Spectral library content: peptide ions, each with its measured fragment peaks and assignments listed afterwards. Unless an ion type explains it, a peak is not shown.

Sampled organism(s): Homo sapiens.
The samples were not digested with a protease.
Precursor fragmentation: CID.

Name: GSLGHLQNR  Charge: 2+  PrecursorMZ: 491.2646
195.087	4	internal GH
240.133	10	b3-18
289.162	14	y2
334.184	44	y5(2+)
362.695	35	y6(2+)
399.209	4	y3-18
410.723	10	y7-17(2+)
417.219	72	y3
419.237	43	y7(2+)
424.229	11	a5
434.213	27	b5-18
452.225	27	b5
530.303	100	y4
537.313	4	a6
547.298	19	b6-18
565.307	22	b6
667.362	31	y5
675.356	9	b7-18
693.368	4	b7
724.383	52	y6
789.396	7	b8-18
Estimated probability: 0.99

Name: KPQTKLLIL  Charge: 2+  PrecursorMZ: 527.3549
226.154	12	b2
227.175	9	y2-18
245.185	9	y2
336.202	11	b3-18
354.213	4	b3
405.265	8	b7(2+)
452.801	21	b8-18(2+)
455.262	9	b4
461.807	100	b8(2+)
468.353	12	internal KLLI
583.355	5	b5
678.431	9	b6-18
681.426	3	internal PQTKLL
696.439	21	b6
700.497	4	y6
791.514	5	b7-18
809.523	32	b7
828.552	3	y7
925.604	17	y8
Estimated probability: 0.99

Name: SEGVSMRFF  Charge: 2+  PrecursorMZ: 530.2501
189.086	6	a2
217.081	19	b2
274.102	11	b3
313.154	7	y2
345.176	29	a4
355.159	2	b4-18
373.170	28	b4
447.708	10	b8(2+)
460.203	2	b5
469.255	9	y3
600.296	14	y4
687.327	100	y5
747.343	12	b7
786.395	7	y6
843.416	56	y7
894.415	18	b8
Estimated probability: 0.99

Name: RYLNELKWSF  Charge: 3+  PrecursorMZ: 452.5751
166.086	25	y1
320.171	7	b2
330.160	5	b5-17(2+)
338.674	27	b5(2+)
340.691	18	y5(2+)
386.701	15	b6-17(2+)
395.214	23	b6(2+)
547.299	5	b4
567.291	61	y4
586.815	13	b9-18(2+)
587.307	20	b9-17(2+)
587.809	24	b9-17(2+) isotope
595.818	100	b9(2+)
676.338	36	b5
680.374	27	y5
Estimated probability: 0.99